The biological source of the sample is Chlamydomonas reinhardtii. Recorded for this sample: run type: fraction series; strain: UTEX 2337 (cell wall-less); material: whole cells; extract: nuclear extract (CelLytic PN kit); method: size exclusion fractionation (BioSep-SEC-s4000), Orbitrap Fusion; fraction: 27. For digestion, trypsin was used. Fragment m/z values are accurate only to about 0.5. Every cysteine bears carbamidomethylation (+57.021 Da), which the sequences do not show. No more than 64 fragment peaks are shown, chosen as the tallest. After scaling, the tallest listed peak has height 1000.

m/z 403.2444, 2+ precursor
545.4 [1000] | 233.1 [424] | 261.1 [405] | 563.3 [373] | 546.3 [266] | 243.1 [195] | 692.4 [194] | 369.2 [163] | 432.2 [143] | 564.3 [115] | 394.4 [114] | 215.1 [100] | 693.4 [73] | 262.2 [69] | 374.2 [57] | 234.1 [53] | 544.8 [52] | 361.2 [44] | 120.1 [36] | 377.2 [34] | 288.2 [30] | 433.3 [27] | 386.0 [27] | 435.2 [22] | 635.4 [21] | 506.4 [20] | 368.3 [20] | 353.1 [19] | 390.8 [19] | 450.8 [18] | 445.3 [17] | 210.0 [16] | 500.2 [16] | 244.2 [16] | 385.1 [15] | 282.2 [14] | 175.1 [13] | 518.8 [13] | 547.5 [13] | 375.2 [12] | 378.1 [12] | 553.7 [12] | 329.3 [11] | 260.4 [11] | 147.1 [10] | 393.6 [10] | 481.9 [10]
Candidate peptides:
1. IFLAVDK: 99%
Modified residues: none
Chemical formula: C39H64N8O10
Cleavages seen: 5 of 6
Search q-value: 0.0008
Protein match: Eukaryotic translation initiation factor 3 subunit G (CHLRE_06g269450v5, A0A2K3DN75)
Position in protein: 230-236
Residues the ladder does not order: D6-K7
Assigned peaks:
imm F: 120.1
a(2): 233.1
b(2)-H2O: 243.1
b(2): 261.1
y(2): 262.2
y(3): 361.2
b(3): 374.2
b(3) isotope: 375.2
precursor-H2O^2+: 394.4
y(4): 432.2
y(4) isotope: 433.3
y(5): 545.4
y(5) isotope: 546.3
y(6): 692.4
y(6) isotope: 693.4